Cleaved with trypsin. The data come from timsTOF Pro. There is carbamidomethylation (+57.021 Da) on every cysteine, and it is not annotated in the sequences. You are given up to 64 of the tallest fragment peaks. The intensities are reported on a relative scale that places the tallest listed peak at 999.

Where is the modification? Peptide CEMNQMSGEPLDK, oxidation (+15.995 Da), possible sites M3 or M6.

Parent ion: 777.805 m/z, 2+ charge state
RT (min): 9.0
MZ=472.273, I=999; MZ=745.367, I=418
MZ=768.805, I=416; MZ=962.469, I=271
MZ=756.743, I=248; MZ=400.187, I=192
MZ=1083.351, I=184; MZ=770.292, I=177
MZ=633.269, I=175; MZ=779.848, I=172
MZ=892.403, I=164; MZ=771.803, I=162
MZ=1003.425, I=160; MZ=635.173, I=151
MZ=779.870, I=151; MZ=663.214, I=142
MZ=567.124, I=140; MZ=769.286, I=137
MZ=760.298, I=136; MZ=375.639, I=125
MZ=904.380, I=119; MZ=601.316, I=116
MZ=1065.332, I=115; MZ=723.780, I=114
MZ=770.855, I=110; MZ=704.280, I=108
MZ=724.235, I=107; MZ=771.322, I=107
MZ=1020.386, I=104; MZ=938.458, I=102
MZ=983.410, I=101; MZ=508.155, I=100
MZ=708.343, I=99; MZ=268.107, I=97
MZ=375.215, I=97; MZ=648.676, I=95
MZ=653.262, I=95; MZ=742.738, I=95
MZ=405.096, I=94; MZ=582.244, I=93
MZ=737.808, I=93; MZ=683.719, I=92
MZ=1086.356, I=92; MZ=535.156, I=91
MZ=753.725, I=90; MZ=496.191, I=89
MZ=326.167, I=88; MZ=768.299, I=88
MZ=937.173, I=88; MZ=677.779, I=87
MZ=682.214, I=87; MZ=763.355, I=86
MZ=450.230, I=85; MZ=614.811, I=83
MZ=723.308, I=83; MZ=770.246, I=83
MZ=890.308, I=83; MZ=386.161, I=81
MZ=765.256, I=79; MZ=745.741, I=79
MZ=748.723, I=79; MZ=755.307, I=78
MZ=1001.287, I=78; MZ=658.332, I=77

It is M6, and not M3, that fits b4 at 535.156, b5 at 663.214 and y8 at 892.403. The modification is placed on M6, which gives CEMNQM[Oxidation]SGEPLDK.

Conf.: confident
Assignments:
internal PLD	326.167
y3	375.215
y4	472.273
b4	535.156
y5	601.316
y11(2+)	633.269
y6	658.332
b5	663.214
y7	745.367
p-H2O(2+)	768.805
p-NH3(2+)	769.286
b8-CH4SO	890.308
y8	892.403
y9-NH3	1003.425
b9-H2O	1065.332
b9	1083.351